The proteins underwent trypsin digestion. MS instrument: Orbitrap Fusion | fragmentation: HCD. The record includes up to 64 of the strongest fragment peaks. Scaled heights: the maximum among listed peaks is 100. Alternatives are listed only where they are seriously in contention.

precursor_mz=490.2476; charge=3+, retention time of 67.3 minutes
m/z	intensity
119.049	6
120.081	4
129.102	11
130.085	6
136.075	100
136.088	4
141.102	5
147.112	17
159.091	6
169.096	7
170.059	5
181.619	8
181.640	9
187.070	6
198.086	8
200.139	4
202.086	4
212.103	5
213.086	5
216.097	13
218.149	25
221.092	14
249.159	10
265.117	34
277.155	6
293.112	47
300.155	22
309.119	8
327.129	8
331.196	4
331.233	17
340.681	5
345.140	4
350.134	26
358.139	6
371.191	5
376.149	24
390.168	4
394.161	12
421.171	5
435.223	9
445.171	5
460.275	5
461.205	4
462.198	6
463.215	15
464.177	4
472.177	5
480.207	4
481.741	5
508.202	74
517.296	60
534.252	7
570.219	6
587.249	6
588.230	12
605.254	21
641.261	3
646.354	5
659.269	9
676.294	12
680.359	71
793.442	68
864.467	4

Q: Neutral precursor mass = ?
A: Subtract 1.00728 from the m/z and multiply the result by 3: 1467.721 Da.

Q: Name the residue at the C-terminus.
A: K = lysine.

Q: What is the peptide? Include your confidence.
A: YETNPALYGELAK, probability 0.99

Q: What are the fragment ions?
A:
- y1-18, 129.102
- y1-17, 130.085
- immonium Y, 136.075
- PA-28 internal, 141.102
- y1, 147.112
- PA internal, 169.096
- GE internal, 187.070
- TN-18 internal, 198.086
- y2-18, 200.139
- NP internal, 212.103
- TN internal, 216.097
- y2, 218.149
- YG internal, 221.092
- LY-28 internal, 249.159
- a2, 265.117
- LY internal, 277.155
- b2, 293.112
- GEL internal, 300.155
- ETN-18 internal, 327.129
- y3, 331.233
- y6(2+), 340.681
- ETN internal, 345.140
- YGE internal, 350.134
- GELA internal, 371.191
- b3-18, 376.149
- b3, 394.161
- y4, 460.275
- LYGE internal, 463.215
- a4, 480.207
- b4, 508.202
- y5, 517.296
- b5-18, 587.249
- b5-17, 588.230
- b5, 605.254
- b6-17, 659.269
- b6, 676.294
- y6, 680.359
- y7, 793.442

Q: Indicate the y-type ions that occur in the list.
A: y1, y2, y3, y4, y5, y6 and y7.

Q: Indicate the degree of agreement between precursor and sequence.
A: From the calculated m/z, 490.2488, an error of -2.4 ppm follows.